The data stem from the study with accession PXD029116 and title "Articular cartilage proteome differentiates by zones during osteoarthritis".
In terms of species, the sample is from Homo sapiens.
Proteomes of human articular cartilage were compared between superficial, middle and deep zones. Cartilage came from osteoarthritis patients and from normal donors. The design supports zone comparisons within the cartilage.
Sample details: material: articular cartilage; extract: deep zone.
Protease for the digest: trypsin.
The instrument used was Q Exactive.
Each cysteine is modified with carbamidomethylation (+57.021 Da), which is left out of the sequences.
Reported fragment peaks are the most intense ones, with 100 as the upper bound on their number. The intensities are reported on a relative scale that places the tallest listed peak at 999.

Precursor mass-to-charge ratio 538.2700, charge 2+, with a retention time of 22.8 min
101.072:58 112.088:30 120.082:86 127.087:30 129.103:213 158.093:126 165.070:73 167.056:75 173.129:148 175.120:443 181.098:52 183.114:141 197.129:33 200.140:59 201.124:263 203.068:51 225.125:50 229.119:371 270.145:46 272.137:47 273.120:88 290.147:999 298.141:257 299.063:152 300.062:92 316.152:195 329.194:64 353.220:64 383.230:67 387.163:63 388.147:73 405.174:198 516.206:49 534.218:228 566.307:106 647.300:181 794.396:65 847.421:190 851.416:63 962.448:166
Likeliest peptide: IDSLLEN[+0.9840]DR, probability 99%
Theoretical neutral mass: 1074.5193 Da | Protein: Clusterin (CLU, P10909) | Measured neutral mass: 1074.525 Da | Order not fixed by the main ion series: none
Assignments: 112.09 R-NH3 immonium, 158.09 y_1-NH3, 175.12 y_1, 201.12 a_2, 203.07 int. DS, 229.12 b_2, 272.14 y_2-H2O, 273.12 y_2-NH3, 290.15 y_2, 298.14 b_3-H2O, 316.15 b_3, 387.16 y_3-H2O, 388.15 y_3-NH3, 405.17 y_3, 516.21 y_4-H2O, 534.22 y_4, 647.30 y_5, 847.42 y_7, 962.45 y_8